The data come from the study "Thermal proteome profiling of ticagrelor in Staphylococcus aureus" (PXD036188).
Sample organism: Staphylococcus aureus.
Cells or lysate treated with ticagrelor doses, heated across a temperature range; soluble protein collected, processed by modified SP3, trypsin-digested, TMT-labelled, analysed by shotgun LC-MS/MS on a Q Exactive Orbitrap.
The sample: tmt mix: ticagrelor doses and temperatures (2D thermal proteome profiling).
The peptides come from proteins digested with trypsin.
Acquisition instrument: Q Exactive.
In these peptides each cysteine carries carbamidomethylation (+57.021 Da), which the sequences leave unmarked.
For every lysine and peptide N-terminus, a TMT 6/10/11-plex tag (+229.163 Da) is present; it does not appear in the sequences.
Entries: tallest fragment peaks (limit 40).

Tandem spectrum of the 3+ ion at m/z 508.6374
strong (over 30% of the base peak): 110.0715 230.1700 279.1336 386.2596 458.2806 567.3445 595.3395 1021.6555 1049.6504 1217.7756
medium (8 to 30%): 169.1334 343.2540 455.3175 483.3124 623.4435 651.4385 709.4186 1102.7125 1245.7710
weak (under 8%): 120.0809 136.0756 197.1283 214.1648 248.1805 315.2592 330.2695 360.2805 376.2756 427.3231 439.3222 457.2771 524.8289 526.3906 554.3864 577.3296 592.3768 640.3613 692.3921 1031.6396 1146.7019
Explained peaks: y(2)+ +PY 279.13 | b(1)+ +L 343.25 | b(2)+ +D 458.28 | b(3)+ +H 595.34 | b(4)+ +P 692.39 | b(5)+ +K 1049.65 | b(6)+ +P 1146.70 | b(7)+ +V 1245.77 | b(3)-H2O+ 577.33 | b(5)-H2O+ 1031.64 | a(1)+ 315.26 | a(3)+ 567.34 | a(5)+ 1021.66 | a(7)+ 1217.78 | int. PV-CO 169.13 | int. PV 197.13 | int. PK-CO 427.32 | int. PK 455.32 | int. KPV 554.39 | int. HPK 592.38 | int. PKPV 651.44 | H immonium 110.07 | Y immonium 136.08 | cleaved tag 230.17
Interpretation: LDHPKPVPY
Match confidence: 99%
Mods: only the fixed ones | Theoretical neutral mass: 1522.8913 Da | Matched intensity: 83% | Bond coverage: 7 of 8 | Neutral mass: 1522.890 Da | Termini: one end was not made by the enzyme